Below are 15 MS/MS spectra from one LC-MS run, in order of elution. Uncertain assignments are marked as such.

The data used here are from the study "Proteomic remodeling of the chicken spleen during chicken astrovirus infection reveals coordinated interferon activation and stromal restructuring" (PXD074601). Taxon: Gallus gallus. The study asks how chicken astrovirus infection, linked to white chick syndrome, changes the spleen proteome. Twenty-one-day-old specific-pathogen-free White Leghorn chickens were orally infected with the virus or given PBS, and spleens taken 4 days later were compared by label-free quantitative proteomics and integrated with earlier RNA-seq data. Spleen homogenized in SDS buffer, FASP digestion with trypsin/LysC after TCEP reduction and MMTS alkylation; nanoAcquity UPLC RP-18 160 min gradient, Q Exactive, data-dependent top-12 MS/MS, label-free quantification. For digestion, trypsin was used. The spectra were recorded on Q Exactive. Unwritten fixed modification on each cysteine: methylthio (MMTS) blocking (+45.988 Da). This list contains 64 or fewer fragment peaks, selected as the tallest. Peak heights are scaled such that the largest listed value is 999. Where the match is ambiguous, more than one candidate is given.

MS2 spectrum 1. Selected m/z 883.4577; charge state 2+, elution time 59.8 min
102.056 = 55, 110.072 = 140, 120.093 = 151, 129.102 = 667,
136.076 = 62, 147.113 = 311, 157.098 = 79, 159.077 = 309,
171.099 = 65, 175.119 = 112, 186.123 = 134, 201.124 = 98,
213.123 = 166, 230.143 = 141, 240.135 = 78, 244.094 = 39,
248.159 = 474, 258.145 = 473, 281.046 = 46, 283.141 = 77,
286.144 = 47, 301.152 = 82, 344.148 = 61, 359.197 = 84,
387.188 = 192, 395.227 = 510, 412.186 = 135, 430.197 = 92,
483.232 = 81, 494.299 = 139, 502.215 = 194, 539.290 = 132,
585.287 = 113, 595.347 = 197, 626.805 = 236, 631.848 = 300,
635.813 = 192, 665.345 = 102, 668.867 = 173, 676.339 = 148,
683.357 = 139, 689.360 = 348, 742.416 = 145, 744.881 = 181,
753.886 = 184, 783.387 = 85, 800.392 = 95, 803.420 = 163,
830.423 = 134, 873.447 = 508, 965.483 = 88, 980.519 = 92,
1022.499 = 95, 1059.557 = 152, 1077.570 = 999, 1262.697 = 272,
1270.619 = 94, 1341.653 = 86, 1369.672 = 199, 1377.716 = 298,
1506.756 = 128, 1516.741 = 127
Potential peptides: {"TGVEN(deam)GKPTHFTVFTK as its M+2 isotope": 0.90}
Assigned peaks: imm. E at 102.06, imm. H at 110.07, y1-18 at 129.10, y1 at 147.11, int. GV at 157.10, b2 at 159.08, int. GK at 186.12, int. TV at 201.12, b3-18 at 240.14, y2 at 248.16, b3 at 258.15, int. N(deam)GK at 301.15, int. VEN(deam) at 344.15, b4 at 387.19, y3 at 395.23, int. PTHF at 483.23, y4 at 494.30, b5 at 502.22, y9^2 at 539.29, b11^2 at 585.29, y5 at 595.35, b12-18^2 at 626.81, y11^2 at 631.85, b12^2 at 635.81, b13-18^2 at 676.34, int. PTHFTV at 683.36, y12^2 at 689.36, y6 at 742.42, y13-18^2 at 744.88, y13^2 at 753.89, b15-18^2 at 800.39, y14^2 at 803.42, parent-18^2 at 873.45, y8 at 980.52, b10 at 1022.50, y9-18 at 1059.56, y9 at 1077.57, y11 at 1262.70, b12 at 1270.62, b13 at 1369.67, y12 at 1377.72, y13 at 1506.76, b14 at 1516.74

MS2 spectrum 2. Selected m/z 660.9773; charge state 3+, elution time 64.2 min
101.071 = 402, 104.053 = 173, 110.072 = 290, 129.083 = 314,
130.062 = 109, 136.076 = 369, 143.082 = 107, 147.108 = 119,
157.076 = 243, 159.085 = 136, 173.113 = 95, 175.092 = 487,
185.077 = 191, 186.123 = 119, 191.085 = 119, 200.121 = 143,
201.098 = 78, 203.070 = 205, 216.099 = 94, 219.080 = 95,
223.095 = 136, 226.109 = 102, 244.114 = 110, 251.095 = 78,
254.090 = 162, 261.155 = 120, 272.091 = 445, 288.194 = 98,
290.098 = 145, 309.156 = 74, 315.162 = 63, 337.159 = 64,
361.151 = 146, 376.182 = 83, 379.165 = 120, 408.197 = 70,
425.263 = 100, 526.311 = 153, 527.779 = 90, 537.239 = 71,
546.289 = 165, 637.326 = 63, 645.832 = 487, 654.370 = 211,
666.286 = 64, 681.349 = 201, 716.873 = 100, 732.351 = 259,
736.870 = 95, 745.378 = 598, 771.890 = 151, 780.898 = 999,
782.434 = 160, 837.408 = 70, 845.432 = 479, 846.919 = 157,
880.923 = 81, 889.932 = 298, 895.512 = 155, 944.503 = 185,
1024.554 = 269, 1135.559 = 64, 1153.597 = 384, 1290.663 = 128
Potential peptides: {"N(deam)SSMAGAAHEELQQTHIR": 0.95}
Assigned peaks: imm. Q at 101.07, imm. M at 104.05, imm. H at 110.07, int. AA at 143.08, int. SM-28 at 191.09, b2 at 203.07, int. SM at 219.08, b3-18 at 272.09, b3 at 290.10, y3 at 425.26, y4 at 526.31, y10-17^2 at 637.33, y10^2 at 645.83, y5 at 654.37, y11^2 at 681.35, y12^2 at 716.87, y13-17^2 at 736.87, y13^2 at 745.38, y14-18^2 at 771.89, y14^2 at 780.90, y6 at 782.43, y15-18^2 at 837.41, y16-18^2 at 880.92, y16^2 at 889.93, y7 at 895.51, y8 at 1024.55, y9 at 1153.60, y10 at 1290.66

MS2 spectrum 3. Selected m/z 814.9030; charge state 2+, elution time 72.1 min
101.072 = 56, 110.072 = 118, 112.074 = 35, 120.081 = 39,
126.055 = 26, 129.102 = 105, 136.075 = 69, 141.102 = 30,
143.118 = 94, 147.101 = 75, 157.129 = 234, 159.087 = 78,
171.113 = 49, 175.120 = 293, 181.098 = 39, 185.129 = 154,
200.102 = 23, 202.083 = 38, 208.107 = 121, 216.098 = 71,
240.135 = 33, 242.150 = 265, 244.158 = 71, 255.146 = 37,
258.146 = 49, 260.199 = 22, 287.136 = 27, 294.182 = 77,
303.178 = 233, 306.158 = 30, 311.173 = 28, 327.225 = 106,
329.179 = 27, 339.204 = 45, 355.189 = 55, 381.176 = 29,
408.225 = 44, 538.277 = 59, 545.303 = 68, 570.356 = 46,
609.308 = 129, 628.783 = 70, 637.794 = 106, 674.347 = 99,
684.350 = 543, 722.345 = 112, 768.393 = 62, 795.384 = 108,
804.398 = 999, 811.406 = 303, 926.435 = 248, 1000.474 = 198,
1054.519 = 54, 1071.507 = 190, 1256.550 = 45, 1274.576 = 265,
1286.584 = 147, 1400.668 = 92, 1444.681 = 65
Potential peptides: {"AIGISNFN(deam)HEQIER": 0.98}
Assigned peaks: imm. Q at 101.07, imm. H at 110.07, imm. F at 120.08, y1 at 175.12, b2 at 185.13, int. GIS-18 at 240.14, b3 at 242.15, int. GIS at 258.15, y2-17 at 287.14, y4 at 545.30, y10-18^2 at 628.78, y10^2 at 637.79, y5 at 674.35, y6 at 811.41, y7 at 926.44, y10 at 1274.58, y12 at 1444.68

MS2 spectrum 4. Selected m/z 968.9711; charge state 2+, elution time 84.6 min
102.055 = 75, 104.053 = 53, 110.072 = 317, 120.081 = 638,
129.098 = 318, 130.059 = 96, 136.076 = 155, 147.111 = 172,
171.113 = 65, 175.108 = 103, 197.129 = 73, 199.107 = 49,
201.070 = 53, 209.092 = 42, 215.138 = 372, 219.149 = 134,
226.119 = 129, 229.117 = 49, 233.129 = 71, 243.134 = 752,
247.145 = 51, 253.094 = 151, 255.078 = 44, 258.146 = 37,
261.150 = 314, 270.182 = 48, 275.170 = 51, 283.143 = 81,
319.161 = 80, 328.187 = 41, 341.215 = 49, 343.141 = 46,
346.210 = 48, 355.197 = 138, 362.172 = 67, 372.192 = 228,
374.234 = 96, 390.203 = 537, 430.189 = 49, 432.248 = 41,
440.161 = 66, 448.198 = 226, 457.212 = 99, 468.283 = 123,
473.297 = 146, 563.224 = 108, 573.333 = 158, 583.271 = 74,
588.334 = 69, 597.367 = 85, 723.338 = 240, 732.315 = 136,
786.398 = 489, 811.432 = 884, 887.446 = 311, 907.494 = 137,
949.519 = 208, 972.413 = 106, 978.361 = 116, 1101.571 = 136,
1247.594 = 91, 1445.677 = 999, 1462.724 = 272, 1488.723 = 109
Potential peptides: {"FYHDWNDKEIDVLNK as its M+1 isotope": 0.75}
Assigned peaks: imm. E at 102.06, imm. H at 110.07, imm. F at 120.08, imm. Y at 136.08, y1 at 147.11, a2 at 283.14, int. IDV at 328.19, y3 at 374.23, b3-18 at 430.19, b3 at 448.20, b4 at 563.22, y5 at 588.33, b11^2 at 732.32, b7 at 978.36, y12 at 1488.72

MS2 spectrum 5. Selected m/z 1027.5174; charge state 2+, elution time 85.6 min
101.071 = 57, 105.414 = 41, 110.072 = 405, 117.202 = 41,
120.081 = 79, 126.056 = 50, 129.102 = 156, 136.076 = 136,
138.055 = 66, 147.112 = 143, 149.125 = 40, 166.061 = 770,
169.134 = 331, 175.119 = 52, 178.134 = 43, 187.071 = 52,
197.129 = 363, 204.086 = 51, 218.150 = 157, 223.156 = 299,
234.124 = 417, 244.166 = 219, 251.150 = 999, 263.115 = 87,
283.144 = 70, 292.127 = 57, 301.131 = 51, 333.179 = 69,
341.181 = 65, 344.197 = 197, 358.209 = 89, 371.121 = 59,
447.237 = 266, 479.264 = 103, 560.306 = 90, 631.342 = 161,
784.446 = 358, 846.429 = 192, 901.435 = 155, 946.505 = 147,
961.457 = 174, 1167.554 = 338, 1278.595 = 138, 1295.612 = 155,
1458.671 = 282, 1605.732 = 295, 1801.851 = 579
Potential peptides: {"IHPVFYQGTYSQALNDAK as its M+2 isotope": 0.99}
Assigned peaks: imm. Q at 101.07, imm. H at 110.07, imm. F at 120.08, y1-18 at 129.10, imm. Y at 136.08, y1 at 147.11, int. PV-28 at 169.13, int. DA at 187.07, int. PV at 197.13, y2 at 218.15, a2 at 223.16, b2 at 251.15, int. YQ at 292.13, y3 at 333.18, int. PVF at 344.20, y5 at 560.31, y6 at 631.34, y8 at 846.43, y16^2 at 901.44, y17-17^2 at 961.46, y11 at 1167.55, y12-17 at 1278.60, y12 at 1295.61, y13 at 1458.67, y14 at 1605.73, y16 at 1801.85

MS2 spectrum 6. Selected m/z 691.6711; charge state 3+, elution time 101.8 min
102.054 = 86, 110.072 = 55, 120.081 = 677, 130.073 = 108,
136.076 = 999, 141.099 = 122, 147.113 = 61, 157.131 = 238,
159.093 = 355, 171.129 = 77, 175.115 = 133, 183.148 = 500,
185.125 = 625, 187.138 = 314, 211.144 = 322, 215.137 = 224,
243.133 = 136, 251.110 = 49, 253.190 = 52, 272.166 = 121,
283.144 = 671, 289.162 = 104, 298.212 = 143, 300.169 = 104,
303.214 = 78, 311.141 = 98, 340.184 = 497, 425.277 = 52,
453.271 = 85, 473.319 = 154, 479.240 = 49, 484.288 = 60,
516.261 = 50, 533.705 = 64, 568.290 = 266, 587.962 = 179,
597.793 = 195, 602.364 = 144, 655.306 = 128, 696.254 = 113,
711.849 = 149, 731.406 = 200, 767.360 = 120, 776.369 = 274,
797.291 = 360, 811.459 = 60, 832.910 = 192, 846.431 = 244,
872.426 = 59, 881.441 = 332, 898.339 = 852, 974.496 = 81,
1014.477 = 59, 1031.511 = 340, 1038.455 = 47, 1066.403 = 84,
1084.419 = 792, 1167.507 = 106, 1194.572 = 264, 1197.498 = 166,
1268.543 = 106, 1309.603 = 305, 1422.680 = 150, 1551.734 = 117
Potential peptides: {"FYPLEIDYGQDEEAVRK as its M+1 isotope": 0.99}
Assigned peaks: imm. E at 102.05, imm. F at 120.08, imm. Y at 136.08, y1 at 147.11, int. PL-28 at 183.15, int. PL at 211.14, int. LE-28 at 215.14, int. LE at 243.13, a2 at 283.14, y2 at 303.21, b2 at 311.14, int. PLEI at 453.27, y4 at 473.32, y8-17^2 at 479.24, y9^2 at 516.26, y15^3 at 587.96, y10^2 at 597.79, y5 at 602.36, y11^2 at 655.31, y12^2 at 711.85, y6 at 731.41, y13-18^2 at 767.36, y13^2 at 776.37, y14^2 at 832.91, y7 at 846.43, y15-18^2 at 872.43, y15^2 at 881.44, y8 at 974.50, y9-17 at 1014.48, y9 at 1031.51, y10 at 1194.57, y11 at 1309.60, y12 at 1422.68, y13 at 1551.73

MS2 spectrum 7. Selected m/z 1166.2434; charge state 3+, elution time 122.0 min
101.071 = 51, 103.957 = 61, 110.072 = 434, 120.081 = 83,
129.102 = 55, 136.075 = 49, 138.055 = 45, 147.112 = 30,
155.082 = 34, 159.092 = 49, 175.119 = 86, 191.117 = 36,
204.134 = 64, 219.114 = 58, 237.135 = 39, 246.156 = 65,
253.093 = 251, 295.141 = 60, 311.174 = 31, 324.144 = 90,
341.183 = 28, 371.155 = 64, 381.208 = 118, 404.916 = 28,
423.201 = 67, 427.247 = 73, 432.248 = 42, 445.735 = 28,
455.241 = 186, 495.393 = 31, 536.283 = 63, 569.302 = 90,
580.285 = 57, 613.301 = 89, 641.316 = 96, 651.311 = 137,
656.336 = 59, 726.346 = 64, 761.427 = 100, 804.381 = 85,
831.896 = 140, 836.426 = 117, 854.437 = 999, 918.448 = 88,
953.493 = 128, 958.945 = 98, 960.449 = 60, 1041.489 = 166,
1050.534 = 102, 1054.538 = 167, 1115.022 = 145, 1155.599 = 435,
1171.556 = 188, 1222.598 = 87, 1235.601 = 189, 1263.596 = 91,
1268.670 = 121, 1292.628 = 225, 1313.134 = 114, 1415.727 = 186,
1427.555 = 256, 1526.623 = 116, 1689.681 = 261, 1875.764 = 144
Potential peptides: {"HDKPGLLSMANAGPGTN(deam)GSQFFITTVPTSHLDGK": 0.99}
Assigned peaks: imm. Q at 101.07, imm. H at 110.07, imm. F at 120.08, y1-18 at 129.10, y1 at 147.11, int. PG at 155.08, y2 at 204.13, b2 at 253.09, int. FF at 295.14, int. DKP at 341.18, int. PGTN(deam) at 371.16, int. QFF at 423.20, y4 at 432.25, int. QFFI at 536.28, y5 at 569.30, int. PTSHLD at 651.31, y6 at 656.34, b7 at 761.43, b17^2 at 831.90, y8-18 at 836.43, y8 at 854.44, y9 at 953.49, b20-18^2 at 958.95, b21^2 at 1041.49, b10 at 1050.53, y10 at 1054.54, b22^2 at 1115.02, y11 at 1155.60, b23^2 at 1171.56, b12 at 1235.60, b25-18^2 at 1263.60, y12 at 1268.67, b13 at 1292.63, b26-18^2 at 1313.13, y13 at 1415.73

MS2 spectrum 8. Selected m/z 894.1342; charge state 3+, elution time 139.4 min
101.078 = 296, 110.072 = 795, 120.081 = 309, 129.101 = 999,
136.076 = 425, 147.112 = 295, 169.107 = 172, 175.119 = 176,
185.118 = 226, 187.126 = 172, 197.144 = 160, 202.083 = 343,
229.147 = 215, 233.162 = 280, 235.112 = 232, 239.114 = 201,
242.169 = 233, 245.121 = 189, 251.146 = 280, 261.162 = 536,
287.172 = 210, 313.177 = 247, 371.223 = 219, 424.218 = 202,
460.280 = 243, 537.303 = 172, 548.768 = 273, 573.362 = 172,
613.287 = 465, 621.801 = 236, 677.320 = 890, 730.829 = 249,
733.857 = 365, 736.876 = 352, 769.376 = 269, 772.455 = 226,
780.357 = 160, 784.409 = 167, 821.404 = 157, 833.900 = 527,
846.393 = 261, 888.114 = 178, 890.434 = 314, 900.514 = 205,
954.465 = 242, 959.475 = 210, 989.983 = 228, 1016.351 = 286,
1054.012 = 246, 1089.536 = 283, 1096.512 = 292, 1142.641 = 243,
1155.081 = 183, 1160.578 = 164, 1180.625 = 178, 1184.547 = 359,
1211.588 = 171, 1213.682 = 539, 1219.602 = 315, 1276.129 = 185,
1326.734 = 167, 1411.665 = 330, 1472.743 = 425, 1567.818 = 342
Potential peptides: {"KLEGESSDLHEQIAELQAQIAELK as its M+1 isotope": 0.99}
Assigned peaks: imm. H at 110.07, y1-18 at 129.10, y1 at 147.11, b3 at 371.22, y4 at 460.28, b10^2 at 548.77, y5 at 573.36, b11^2 at 613.29, b12^2 at 677.32, b13^2 at 733.86, b14^2 at 769.38, y7 at 772.46, b15^2 at 833.90, b8 at 846.39, parent-17^3 at 888.11, b16^2 at 890.43, y8 at 900.51, b17^2 at 954.47, b9 at 959.48, b18^2 at 989.98, b19^2 at 1054.01, b10 at 1096.51, y10 at 1142.64, y21^2 at 1155.08, y11 at 1213.68, y22^2 at 1219.60, y23^2 at 1276.13

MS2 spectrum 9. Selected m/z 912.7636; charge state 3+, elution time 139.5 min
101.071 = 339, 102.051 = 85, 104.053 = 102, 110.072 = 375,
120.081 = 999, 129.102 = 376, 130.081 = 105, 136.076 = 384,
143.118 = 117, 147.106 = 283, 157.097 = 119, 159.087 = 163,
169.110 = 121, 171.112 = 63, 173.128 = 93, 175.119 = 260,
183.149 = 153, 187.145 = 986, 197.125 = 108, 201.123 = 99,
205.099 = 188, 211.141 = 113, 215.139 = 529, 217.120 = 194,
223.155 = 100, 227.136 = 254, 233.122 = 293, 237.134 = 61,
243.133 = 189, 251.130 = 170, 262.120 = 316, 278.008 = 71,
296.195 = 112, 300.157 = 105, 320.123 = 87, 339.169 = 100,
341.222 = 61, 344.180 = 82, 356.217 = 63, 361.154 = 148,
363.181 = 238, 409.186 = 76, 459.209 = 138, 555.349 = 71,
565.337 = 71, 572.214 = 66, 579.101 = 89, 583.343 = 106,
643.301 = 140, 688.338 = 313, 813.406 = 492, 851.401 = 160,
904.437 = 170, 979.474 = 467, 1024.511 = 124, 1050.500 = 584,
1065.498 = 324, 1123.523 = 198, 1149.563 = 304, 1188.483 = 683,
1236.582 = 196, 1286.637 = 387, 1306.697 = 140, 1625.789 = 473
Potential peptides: {"TLEDFGDGGAFPEIHVAQYPLDMGR as its M+1 isotope": 0.99}
Assigned peaks: imm. Q at 101.07, imm. M at 104.05, imm. H at 110.07, imm. F at 120.08, imm. Y at 136.08, int. VA-28 at 143.12, int. VA at 171.11, y1 at 175.12, a2 at 187.15, b2-18 at 197.13, b2 at 215.14, int. HV at 237.13, int. LE at 243.13, int. DFG at 320.12, b3 at 344.18, y3 at 363.18, b4 at 459.21, y6 at 688.34, y14^2 at 813.41, y7 at 851.40, y8 at 979.47, y9 at 1050.50, y20^2 at 1065.50, y10 at 1149.56, y11 at 1286.64, y14 at 1625.79

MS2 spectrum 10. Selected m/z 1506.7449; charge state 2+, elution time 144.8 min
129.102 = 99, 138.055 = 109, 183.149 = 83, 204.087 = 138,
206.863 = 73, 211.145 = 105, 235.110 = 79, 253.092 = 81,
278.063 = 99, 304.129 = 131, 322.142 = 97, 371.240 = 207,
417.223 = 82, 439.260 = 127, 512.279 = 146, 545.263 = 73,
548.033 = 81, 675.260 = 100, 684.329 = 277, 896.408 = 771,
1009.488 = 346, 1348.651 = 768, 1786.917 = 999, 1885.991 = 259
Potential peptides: {"YASICQQNGIVPIVEPEILPDGDHDLK as its M+3 isotope": 0.85}
Assigned peaks: y1-18 at 129.10, int. PI-28 at 183.15, int. PI at 211.15, b2 at 235.11, int. DH at 253.09, int. CQ at 278.06, b3-18 at 304.13, b3 at 322.14, y4 at 512.28, y6 at 684.33, y8 at 896.41, y9 at 1009.49, y12 at 1348.65, y16 at 1786.92, y17 at 1885.99

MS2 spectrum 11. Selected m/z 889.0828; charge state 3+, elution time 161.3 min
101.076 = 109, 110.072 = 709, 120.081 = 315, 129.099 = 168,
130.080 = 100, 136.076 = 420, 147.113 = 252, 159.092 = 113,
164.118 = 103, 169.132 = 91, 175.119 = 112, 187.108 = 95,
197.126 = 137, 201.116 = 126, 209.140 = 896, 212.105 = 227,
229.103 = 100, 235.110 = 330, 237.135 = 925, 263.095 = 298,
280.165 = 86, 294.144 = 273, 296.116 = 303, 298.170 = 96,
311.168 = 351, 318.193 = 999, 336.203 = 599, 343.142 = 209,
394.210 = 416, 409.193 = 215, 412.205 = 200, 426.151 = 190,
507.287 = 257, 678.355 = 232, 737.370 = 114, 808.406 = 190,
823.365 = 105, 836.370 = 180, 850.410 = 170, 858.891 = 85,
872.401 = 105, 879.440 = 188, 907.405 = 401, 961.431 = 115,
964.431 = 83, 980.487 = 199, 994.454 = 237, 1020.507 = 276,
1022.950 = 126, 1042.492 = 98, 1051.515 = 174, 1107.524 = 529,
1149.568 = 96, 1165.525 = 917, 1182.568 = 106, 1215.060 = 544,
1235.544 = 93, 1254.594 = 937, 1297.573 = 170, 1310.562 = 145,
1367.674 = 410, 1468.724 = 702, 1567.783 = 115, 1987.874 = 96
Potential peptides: {"HVVPMNPETDDLFQAVGDGIVLCK, carrying a sodium ion in place of a proton (+21.982 Da) at an undetermined site": 0.40}
Assigned peaks: imm. H at 110.07, imm. F at 120.08, y1 at 147.11, int. VP-28 at 169.13, int. VP at 197.13, a2 at 209.14, int. NP at 212.11, b2 at 237.14, b3-18 at 318.19, b3 at 336.20, int. PMN at 343.14, y3 at 409.19, y6 at 678.36, b14^2 at 823.37, y8 at 850.41, b15^2 at 858.89, b18^2 at 994.45, y10 at 1020.51, b19^2 at 1022.95, y19-18^2 at 1042.49, y21^2 at 1165.53, y22^2 at 1215.06, b18 at 1987.87

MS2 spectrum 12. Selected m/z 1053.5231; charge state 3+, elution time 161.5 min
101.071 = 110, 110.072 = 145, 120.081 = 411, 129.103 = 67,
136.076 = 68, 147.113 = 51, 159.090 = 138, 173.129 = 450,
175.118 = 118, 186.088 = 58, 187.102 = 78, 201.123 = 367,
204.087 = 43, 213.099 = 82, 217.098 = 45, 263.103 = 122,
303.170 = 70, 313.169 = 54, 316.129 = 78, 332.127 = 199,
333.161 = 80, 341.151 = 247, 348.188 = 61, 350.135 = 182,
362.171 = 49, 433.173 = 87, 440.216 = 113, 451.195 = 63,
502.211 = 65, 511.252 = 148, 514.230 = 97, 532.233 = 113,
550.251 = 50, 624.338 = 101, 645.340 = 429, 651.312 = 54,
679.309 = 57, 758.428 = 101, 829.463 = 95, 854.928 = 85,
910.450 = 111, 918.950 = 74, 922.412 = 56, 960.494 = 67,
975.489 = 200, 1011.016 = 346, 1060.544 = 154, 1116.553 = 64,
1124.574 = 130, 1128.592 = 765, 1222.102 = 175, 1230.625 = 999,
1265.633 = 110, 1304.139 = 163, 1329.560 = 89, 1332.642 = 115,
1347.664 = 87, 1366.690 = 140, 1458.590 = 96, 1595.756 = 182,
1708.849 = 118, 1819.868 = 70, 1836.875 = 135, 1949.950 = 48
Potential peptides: {"TVFDSFPDQVAIQLNDTHPAMAIPELMR as its M+2 isotope": 0.99}
Assigned peaks: imm. Q at 101.07, imm. H at 110.07, imm. F at 120.08, a2 at 173.13, y1 at 175.12, b2 at 201.12, int. FD at 263.10, b3 at 348.19, int. FDS at 350.14, int. VFD at 362.17, int. PDQVA at 511.25, b5-18 at 532.23, b5 at 550.25, y5 at 645.34, b6-18 at 679.31, y6 at 758.43, y7 at 829.46, y15^2 at 854.93, y16-17^2 at 910.45, y16^2 at 918.95, y8 at 960.49, y17^2 at 975.49, y18^2 at 1011.02, y19^2 at 1060.54, y20^2 at 1124.57, y10 at 1128.59, y22-17^2 at 1222.10, y22^2 at 1230.63, y11 at 1265.63, y23^2 at 1304.14, y24^2 at 1347.66, y12 at 1366.69, y14 at 1595.76, y15 at 1708.85, y16-17 at 1819.87, y16 at 1836.88, y17 at 1949.95

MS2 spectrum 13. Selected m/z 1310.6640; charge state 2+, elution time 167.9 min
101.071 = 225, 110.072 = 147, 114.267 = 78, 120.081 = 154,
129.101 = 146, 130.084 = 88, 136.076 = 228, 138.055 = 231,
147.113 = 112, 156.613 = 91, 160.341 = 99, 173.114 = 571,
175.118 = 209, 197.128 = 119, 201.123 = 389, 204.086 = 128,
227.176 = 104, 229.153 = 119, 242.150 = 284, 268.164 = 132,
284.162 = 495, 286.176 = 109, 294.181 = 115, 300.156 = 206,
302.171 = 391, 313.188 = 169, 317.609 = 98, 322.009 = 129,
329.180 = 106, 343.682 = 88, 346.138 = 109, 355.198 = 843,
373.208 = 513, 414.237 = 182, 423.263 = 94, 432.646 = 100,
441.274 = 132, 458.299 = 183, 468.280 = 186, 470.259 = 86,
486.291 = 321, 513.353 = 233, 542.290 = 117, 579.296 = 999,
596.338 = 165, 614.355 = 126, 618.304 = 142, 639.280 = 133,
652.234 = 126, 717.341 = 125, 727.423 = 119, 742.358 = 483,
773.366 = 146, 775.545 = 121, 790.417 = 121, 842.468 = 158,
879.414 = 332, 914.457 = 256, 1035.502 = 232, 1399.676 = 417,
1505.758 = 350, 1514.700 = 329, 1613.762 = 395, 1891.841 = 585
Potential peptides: {"SLTALQLDYVDLYLMHYPMGFK as its M+2 isotope": 0.99}
Assigned peaks: imm. Q at 101.07, imm. H at 110.07, imm. F at 120.08, y1-18 at 129.10, y1-17 at 130.08, imm. Y at 136.08, y1 at 147.11, b2 at 201.12, int. LQ at 242.15, int. LTA-18 at 268.16, b3-18 at 284.16, int. LTA at 286.18, y2 at 294.18, b3 at 302.17, int. ALQ at 313.19, b4-18 at 355.20, b4 at 373.21, int. TALQ at 414.24, a5 at 458.30, b5-18 at 468.28, int. LQLD at 470.26, b5 at 486.29, y5 at 579.30, b6-18 at 596.34, b6 at 614.36, b7 at 727.42, y6 at 742.36, b8 at 842.47, y7 at 879.41, y11 at 1399.68, y12 at 1514.70, y13 at 1613.76, y15 at 1891.84

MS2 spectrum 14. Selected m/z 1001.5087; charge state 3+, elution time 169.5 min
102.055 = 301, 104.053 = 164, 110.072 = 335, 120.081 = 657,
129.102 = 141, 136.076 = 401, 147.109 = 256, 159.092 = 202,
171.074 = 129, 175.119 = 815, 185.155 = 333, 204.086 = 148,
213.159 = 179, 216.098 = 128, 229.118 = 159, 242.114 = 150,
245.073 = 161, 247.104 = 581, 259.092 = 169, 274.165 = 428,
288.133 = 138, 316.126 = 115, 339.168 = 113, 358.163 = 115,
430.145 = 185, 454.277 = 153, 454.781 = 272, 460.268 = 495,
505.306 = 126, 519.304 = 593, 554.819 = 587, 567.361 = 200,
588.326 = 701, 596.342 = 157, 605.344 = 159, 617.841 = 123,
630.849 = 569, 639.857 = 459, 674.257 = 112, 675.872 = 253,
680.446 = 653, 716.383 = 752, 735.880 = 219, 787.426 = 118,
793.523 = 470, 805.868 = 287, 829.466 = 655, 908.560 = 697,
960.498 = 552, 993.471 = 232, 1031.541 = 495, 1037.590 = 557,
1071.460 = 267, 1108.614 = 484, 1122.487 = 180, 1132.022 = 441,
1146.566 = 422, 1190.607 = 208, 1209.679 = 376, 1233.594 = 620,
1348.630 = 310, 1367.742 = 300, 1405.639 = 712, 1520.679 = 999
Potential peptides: {"RPTVLILDEATSALDGDSDAMLQQWVR as its M+2 isotope": 0.99}
Assigned peaks: imm. E at 102.06, imm. M at 104.05, imm. W at 159.09, y1 at 175.12, int. VL at 213.16, int. LD at 229.12, int. LDE at 358.16, b4 at 454.28, b8^2 at 454.78, y3 at 460.27, b9^2 at 519.30, b10^2 at 554.82, b5 at 567.36, y4 at 588.33, b11-18^2 at 596.34, b11^2 at 605.34, b12-18^2 at 639.86, b13-17^2 at 675.87, b6 at 680.45, y5 at 716.38, b7 at 793.52, y6 at 829.47, b8 at 908.56, y7 at 960.50, y8 at 1031.54, b9 at 1037.59, y9 at 1146.57, b11 at 1209.68, y10 at 1233.59, y11 at 1348.63, b13 at 1367.74, y12 at 1405.64, y13 at 1520.68

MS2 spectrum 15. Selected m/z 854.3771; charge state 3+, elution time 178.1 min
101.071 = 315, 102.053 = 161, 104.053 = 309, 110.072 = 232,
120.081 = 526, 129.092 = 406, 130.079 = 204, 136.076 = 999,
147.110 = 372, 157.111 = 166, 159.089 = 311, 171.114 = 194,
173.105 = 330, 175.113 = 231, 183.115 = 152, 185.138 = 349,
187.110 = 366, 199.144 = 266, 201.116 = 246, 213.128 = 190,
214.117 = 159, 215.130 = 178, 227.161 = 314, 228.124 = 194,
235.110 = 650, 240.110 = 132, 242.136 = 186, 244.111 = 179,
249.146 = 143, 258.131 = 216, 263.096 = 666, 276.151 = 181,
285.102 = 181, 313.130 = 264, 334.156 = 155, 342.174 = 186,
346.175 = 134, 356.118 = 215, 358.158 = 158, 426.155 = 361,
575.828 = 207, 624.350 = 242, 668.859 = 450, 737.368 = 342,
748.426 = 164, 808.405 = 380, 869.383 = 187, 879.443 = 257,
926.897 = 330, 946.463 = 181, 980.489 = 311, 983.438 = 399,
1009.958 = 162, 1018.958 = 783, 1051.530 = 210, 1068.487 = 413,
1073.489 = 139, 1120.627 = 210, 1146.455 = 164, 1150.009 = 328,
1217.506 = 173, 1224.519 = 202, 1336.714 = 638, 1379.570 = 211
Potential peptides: {"LCYVALDFEQEMATAASSSSLEK + a sodium ion in place of a proton (+21.982 Da) (site open)": 0.90}
Assigned peaks: imm. Q at 101.07, imm. M at 104.05, imm. F at 120.08, imm. Y at 136.08, y2 at 276.15, b3 at 426.16, y7 at 737.37, y8 at 808.41, y16^2 at 869.38, y9 at 879.44, y17^2 at 926.90, y10 at 980.49, y18^2 at 983.44, y19-18^2 at 1009.96, y19^2 at 1018.96, y11 at 1051.53, y20^2 at 1068.49, y22^2 at 1224.52, b11 at 1379.57